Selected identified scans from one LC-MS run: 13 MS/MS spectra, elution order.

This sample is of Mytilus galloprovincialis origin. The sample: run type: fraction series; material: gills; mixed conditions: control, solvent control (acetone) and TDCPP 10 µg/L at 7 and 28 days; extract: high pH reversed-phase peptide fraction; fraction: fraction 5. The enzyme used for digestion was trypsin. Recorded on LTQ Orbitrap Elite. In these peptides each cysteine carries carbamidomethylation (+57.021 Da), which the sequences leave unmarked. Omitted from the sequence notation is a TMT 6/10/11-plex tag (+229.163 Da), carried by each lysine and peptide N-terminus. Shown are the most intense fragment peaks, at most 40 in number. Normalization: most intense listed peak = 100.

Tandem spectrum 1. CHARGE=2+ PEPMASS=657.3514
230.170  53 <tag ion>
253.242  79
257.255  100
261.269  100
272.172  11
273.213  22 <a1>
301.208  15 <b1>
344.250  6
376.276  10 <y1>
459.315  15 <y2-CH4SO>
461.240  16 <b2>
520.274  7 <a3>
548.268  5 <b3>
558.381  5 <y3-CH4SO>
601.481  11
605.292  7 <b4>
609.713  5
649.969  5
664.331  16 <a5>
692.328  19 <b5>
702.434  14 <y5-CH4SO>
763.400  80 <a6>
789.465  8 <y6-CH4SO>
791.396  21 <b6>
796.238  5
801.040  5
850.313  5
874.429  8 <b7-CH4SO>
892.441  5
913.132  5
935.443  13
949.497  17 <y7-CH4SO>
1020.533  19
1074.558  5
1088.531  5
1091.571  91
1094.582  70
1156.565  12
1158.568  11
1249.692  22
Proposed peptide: ACSGSVM[Oxidation]K
Confidence in the match: 90%
Monoisotopic mass: 1312.6885 Da
Backbone bonds with an ion: 7 of 7

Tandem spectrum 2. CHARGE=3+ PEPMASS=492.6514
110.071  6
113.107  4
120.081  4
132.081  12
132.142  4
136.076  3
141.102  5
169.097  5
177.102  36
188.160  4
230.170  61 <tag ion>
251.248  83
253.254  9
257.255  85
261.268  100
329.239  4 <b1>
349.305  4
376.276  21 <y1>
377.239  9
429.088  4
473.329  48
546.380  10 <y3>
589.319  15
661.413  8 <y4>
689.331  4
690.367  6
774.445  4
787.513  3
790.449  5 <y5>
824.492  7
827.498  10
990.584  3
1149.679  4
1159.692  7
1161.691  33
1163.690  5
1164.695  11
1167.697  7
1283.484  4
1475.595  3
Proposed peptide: VKEDAVK
Confidence in the match: 90%
Monoisotopic mass: 1474.9328 Da
Backbone bonds with an ion: 5 of 6

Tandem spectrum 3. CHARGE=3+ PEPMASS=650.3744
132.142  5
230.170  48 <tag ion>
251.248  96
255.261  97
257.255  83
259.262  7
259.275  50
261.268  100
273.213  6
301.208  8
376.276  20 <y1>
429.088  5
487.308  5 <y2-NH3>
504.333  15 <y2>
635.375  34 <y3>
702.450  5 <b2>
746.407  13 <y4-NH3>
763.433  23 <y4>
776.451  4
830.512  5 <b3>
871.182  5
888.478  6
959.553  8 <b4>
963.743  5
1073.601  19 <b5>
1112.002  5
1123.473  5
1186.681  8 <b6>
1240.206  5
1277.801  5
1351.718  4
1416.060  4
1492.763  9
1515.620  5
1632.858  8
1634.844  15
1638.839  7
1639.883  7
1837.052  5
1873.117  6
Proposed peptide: KDQENIQMQK
Confidence in the match: 99%
Monoisotopic mass: 1948.1020 Da
Backbone bonds with an ion: 8 of 9

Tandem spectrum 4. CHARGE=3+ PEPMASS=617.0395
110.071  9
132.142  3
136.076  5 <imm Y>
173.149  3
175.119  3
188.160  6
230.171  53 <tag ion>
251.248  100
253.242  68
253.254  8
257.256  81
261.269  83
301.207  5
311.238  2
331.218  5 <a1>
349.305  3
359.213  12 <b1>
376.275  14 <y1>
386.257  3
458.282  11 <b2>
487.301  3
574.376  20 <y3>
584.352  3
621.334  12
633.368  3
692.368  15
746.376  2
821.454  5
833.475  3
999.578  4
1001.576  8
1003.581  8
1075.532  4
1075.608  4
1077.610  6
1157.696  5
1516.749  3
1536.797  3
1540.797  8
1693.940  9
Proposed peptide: EVYAPEKPTK
Confidence in the match: 99%
Monoisotopic mass: 1848.0965 Da
Backbone bonds with an ion: 4 of 9

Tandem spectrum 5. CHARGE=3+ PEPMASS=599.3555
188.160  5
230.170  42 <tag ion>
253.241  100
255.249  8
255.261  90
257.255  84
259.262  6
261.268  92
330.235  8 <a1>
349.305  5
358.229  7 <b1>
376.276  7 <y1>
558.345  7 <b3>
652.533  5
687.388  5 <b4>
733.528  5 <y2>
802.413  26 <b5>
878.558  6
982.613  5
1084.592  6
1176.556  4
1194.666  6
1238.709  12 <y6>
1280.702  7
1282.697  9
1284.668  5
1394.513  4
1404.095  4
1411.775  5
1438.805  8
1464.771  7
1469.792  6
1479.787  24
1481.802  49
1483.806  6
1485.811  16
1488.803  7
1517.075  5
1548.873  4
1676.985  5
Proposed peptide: QSIEDFNKK
Confidence in the match: 90%
Monoisotopic mass: 1795.0448 Da
Backbone bonds with an ion: 6 of 8

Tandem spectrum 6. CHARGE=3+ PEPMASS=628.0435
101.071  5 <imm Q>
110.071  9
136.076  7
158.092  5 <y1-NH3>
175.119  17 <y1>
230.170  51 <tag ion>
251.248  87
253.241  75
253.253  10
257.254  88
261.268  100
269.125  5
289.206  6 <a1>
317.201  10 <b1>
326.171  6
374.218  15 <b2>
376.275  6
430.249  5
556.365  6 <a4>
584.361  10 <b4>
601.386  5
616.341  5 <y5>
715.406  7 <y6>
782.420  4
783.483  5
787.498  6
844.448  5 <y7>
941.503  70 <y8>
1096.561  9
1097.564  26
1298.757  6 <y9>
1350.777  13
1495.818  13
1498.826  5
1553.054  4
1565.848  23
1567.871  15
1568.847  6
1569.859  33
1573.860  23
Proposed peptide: SGPIKPEVLEAQR
Confidence in the match: 99%
Monoisotopic mass: 1881.1089 Da
Backbone bonds with an ion: 8 of 12

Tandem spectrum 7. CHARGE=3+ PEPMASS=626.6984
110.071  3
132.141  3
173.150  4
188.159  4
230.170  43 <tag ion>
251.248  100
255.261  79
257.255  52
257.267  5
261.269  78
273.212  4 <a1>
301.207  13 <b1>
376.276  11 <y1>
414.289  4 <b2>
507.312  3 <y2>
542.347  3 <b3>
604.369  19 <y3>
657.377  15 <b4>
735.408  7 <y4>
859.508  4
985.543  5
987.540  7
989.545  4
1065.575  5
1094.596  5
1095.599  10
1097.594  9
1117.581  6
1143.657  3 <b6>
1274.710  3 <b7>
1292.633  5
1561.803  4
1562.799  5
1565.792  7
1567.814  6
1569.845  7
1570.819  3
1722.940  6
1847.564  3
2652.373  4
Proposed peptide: AIQDKEMPMK
Confidence in the match: 99%
Monoisotopic mass: 1877.0723 Da
Backbone bonds with an ion: 8 of 9

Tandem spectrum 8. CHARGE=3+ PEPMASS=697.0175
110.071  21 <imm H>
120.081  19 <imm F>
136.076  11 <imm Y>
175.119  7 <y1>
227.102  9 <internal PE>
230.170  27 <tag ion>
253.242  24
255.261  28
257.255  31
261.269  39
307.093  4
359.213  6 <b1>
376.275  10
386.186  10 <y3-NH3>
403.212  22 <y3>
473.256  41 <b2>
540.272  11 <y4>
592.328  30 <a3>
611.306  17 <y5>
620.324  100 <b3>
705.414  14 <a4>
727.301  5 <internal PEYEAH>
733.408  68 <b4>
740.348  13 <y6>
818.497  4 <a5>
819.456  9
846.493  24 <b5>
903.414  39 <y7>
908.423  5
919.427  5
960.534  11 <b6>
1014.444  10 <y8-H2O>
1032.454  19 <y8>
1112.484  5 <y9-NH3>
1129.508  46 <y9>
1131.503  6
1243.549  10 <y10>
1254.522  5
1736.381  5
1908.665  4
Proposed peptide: ENFIINPEYEAHPMR
Confidence in the match: 99%
Monoisotopic mass: 2088.0302 Da
Backbone bonds with an ion: 13 of 14

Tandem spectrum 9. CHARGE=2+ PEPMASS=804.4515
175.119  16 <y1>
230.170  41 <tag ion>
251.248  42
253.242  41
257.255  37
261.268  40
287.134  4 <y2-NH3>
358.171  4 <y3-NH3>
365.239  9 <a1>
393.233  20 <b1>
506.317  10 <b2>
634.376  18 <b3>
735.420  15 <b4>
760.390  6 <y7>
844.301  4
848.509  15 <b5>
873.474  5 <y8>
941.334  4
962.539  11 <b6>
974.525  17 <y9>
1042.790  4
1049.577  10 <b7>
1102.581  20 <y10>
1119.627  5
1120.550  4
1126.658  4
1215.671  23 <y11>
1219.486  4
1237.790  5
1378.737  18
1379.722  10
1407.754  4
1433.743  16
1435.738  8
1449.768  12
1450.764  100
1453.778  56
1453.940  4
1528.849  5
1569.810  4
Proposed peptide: YLQTLNSIAAER
Confidence in the match: 99%
Monoisotopic mass: 1606.8882 Da
Backbone bonds with an ion: 8 of 11

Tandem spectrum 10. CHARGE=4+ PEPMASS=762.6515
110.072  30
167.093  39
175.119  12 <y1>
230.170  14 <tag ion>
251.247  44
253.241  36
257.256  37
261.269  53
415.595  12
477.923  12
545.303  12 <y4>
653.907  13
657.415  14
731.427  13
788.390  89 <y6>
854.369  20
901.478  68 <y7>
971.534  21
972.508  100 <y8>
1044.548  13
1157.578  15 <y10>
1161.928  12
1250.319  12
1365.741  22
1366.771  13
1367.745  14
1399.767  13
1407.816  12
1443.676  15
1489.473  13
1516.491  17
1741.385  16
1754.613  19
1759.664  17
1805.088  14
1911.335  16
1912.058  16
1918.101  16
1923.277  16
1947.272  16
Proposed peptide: DKVQSLNMSLSDNNAALNELQER
Confidence in the match: 90%
Monoisotopic mass: 3046.5759 Da
Backbone bonds with an ion: 6 of 22

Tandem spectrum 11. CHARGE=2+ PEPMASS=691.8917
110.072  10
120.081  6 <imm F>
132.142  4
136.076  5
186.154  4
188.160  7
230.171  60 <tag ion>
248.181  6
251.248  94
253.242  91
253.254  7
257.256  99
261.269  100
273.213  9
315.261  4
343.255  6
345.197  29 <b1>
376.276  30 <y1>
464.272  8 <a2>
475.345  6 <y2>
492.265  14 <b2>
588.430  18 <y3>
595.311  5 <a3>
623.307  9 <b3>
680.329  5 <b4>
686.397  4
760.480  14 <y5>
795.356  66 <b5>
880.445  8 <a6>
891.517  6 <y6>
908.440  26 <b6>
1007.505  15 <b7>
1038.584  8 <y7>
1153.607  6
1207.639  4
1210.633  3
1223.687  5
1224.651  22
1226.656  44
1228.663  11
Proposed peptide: DFMGDLVK
Confidence in the match: 99%
Monoisotopic mass: 1381.7681 Da
Backbone bonds with an ion: 7 of 7

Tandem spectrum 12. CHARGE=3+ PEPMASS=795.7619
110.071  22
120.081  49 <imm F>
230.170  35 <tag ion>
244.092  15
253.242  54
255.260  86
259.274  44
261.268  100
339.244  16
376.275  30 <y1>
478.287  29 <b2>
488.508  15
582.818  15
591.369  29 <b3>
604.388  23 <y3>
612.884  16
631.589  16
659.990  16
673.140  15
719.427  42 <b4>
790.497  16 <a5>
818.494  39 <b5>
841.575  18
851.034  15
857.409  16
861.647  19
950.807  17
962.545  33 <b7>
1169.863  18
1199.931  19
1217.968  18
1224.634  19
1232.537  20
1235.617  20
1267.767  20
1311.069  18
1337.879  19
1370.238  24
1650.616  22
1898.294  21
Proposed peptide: FTIQVSGFNELNSDEVK
Confidence in the match: 90%
Monoisotopic mass: 2384.2629 Da
Backbone bonds with an ion: 7 of 16

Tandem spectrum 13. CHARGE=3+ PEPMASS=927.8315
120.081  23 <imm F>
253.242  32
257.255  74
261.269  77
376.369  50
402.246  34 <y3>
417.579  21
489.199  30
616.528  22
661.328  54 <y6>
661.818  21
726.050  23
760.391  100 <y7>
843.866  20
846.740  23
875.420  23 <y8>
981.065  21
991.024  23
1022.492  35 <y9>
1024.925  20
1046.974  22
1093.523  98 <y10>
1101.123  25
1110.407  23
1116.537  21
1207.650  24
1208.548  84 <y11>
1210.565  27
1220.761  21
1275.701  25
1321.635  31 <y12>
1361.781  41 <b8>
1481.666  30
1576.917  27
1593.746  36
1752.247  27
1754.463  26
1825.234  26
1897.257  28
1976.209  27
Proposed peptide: KELNFVGDVIDAFDVGSDQVR
Confidence in the match: 90%
Monoisotopic mass: 2780.4751 Da
Backbone bonds with an ion: 9 of 20